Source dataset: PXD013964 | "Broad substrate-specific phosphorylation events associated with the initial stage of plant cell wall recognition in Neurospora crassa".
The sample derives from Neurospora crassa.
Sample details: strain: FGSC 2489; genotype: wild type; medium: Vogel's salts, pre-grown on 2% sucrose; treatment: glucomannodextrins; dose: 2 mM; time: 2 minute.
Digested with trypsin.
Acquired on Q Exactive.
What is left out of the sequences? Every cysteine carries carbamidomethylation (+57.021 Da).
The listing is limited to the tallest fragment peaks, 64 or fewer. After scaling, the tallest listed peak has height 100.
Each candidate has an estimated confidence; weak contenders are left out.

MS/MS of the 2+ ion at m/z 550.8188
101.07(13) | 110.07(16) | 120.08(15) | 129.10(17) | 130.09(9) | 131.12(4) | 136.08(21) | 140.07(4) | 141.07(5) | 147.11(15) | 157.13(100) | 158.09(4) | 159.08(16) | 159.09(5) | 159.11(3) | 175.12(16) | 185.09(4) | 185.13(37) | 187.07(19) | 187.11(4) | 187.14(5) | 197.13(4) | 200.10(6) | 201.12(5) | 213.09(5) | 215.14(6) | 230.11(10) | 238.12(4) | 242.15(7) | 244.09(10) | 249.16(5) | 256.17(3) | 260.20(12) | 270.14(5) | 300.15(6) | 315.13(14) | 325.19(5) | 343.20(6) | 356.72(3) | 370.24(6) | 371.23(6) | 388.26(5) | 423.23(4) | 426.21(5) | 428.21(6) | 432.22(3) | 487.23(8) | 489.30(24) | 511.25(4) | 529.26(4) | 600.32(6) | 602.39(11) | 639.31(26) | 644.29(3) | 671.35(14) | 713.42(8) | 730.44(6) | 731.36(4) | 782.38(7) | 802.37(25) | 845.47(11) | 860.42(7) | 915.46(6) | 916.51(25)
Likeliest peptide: AIADQITQLK 0.99
Calculated monoisotopic mass: 1099.6237 Da; Error: -0.6 ppm; Intensity explained: 63%; From protein: ATP synthase subunit gamma (NCU09119, Q7S2M9); Location: 168-177; Organism: Neurospora crassa; Cleavage: one end was not made by the enzyme
Annotated peaks:
101.07	Q immonium
129.10	y1-18
130.09	y1-17
147.11	y1
157.13	a2
159.08	int. AD-28
185.13	b2
187.07	int. AD
187.14	int. IT-28
197.13	int. IT-18
215.14	int. IT
230.11	int. TQ
242.15	int. QI
244.09	int. DQ
256.17	b3
260.20	y2
300.15	int. IAD
315.13	int. ADQ
325.19	int. QIT-18
343.20	int. QIT
356.72	y6-18^2+
370.24	y3-18
371.23	y3-17
388.26	y3
423.23	y7^2+
428.21	int. IADQ
489.30	y4
602.39	y5
713.42	y6-17
730.44	y6
845.47	y7
916.51	y8